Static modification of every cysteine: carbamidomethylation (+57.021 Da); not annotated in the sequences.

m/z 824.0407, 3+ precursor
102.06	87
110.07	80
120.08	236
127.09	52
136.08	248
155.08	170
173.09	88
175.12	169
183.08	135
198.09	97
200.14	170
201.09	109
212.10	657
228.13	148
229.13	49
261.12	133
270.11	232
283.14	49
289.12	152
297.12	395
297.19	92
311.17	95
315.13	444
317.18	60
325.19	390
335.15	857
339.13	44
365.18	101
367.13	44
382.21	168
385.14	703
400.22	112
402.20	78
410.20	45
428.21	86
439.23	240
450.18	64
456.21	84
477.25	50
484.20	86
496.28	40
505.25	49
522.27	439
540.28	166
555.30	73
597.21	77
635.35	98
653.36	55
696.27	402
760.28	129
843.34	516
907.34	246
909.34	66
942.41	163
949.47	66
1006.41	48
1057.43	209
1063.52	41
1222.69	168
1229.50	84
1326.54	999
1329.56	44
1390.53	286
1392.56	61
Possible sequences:
1. EANIPNINTIPGDDVFYM[Oxidation]DCR 99%
PTMs: oxidation on M18 | Elemental formula: C105H160N28O37S2 | Precursor error: +2.5 ppm | Intensity explained: 65% | Bond coverage: 11 of 20
Ion assignments: [(175.12, "y1"), (335.15, "y2"), (450.18, "y3"), (597.21, "y4"), (760.28, "y5"), (907.34, "y6"), (1006.41, "y7"), (1390.53, "y11"), (201.09, "b2"), (315.13, "b3"), (428.21, "b4"), (696.27, "y5-64"), (843.34, "y6-64"), (1326.54, "y11-64"), (183.08, "b2-18"), (297.12, "b3-18"), (410.20, "b4-18"), (949.47, "b9-18"), (102.06, "a1"), (173.09, "a2"), (400.22, "a4"), (270.11, "internal PGD"), (325.19, "internal NIP"), (385.14, "internal PGDD"), (439.23, "internal NIPN"), (484.20, "internal PGDDV"), (540.28, "internal PNINT"), (653.36, "internal PNINTI"), (120.08, "imm F"), (136.08, "imm Y")]

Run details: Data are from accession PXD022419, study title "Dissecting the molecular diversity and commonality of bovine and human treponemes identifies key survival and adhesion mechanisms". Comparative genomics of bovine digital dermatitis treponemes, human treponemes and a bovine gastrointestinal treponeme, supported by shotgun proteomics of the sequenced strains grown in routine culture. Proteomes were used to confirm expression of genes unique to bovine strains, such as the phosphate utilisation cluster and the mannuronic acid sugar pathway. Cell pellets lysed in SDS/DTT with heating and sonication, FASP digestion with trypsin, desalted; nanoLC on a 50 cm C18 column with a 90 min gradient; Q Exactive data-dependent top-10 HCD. Conditions of this sample: material: cell pellet. Protease: trypsin. Spectra from Q Exactive.